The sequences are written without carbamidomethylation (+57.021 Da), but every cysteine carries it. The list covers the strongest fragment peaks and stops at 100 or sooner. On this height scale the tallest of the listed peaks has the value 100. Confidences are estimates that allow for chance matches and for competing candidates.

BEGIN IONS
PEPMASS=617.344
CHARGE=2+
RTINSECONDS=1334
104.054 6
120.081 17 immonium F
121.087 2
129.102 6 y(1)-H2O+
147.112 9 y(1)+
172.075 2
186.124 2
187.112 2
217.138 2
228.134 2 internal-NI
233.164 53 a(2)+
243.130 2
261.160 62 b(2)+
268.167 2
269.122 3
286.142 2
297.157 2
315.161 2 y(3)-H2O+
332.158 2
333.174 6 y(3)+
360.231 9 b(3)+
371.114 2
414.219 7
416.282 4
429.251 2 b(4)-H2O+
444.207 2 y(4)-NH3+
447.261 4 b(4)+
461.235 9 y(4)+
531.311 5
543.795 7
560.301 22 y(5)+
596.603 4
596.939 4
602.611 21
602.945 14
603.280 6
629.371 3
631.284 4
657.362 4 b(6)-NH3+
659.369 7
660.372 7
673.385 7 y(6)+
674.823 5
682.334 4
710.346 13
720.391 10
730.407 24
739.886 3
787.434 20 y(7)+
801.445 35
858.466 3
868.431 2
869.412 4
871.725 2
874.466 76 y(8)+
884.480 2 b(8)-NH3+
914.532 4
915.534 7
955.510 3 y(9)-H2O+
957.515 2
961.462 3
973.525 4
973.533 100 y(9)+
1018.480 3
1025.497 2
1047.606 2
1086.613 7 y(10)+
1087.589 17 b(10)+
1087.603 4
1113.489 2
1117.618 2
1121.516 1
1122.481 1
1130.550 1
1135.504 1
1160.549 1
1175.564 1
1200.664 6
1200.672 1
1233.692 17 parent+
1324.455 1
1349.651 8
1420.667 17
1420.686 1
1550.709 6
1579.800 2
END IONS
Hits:
1. FLVSNIVQGEK: firm, 99%
Elemental formula: C56H92N14O17; Calculated monoisotopic mass: 1232.6765 Da; Backbone bonds with an ion: 9 of 10

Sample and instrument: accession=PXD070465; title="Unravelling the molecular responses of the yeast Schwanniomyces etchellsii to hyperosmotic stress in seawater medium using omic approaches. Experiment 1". Recorded for this sample: organism: Schwanniomyces etchellsii; strain: CECT 11406; material: yeast cells. Enzyme: trypsin. Note that the instrument was TripleTOF 6600+.